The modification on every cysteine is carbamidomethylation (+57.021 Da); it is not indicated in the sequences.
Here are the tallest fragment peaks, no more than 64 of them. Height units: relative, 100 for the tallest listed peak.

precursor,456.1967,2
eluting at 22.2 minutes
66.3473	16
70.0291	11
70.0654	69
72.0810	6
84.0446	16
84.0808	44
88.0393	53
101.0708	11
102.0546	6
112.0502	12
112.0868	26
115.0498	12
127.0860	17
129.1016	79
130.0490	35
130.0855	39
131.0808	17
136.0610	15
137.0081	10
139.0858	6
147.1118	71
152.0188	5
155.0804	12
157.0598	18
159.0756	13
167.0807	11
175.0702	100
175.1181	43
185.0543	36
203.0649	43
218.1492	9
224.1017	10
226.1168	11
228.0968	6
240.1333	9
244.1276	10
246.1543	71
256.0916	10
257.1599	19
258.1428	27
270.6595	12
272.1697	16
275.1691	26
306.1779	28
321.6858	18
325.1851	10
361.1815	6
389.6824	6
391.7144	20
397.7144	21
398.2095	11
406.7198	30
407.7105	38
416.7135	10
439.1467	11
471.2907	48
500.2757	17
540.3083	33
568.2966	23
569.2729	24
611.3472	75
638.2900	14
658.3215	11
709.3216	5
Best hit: DSAS(+79.97)PVQK, 0.99
Modifications: phosphorylation on S4; Formula: C34H59N10O17P; Calculated mass: 910.3797 Da; Bonds covered: 5 of 7; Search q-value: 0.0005; Protein's organism: Rattus norvegicus; Measured neutral mass: 910.379 Da; Order taken from the database: D1-S2, P5-V6
Fragment matches: 147.11 [y1], 275.17 [y2], 471.29 [y4], 638.29 [y5], 709.32 [y6], 203.06 [b2], 129.10 [y1-H2O], 130.09 [y1-NH3], 257.16 [y2-H2O], 258.14 [y2-NH3], 540.31 [y5-H3PO4], 270.66 [y5-H3PO4(2+)], 611.35 [y6-H3PO4], 306.18 [y6-H3PO4(2+)], 185.05 [b2-H2O], 256.09 [b3-H2O], 88.04 [a1], 175.07 [a2], 131.08 [int. SA-CO], 159.08 [int. SA], 325.19 [int. PVQ], 70.07 [P immonium], 72.08 [V immonium], 84.04 [Q-NH3 immonium], 84.08 [K-NH3 immonium], 101.07 [Q immonium]

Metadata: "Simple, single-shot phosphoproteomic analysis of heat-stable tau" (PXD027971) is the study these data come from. Species listed for the study: Macaca mulatta and Rattus norvegicus. For digestion, trypsin was used. These spectra were measured on Q Exactive.